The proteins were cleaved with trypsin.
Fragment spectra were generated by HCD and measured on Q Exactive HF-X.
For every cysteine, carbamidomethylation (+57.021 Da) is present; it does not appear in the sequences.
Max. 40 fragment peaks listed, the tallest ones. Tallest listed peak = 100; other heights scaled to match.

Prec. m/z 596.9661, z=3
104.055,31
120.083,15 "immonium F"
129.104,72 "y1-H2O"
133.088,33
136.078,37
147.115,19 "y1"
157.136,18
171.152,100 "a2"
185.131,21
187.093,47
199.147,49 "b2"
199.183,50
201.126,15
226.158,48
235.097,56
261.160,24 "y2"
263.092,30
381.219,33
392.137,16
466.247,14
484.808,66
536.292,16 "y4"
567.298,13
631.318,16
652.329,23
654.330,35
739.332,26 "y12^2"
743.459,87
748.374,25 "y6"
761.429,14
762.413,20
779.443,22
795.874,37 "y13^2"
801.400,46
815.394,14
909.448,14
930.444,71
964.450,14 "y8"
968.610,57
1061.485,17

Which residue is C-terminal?
Lysine, symbol K.

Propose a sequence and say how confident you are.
{"VVIFDNHSEPDFQNK": "99%"}
Likely also present: MMEFSYQTR/2 at m/z 596.77, with 263.092 is b2, 392.137 is b3, 567.298 is y4, 654.330 is y5, 801.400 is y6, 930.444 is y7, 1061.485 is y8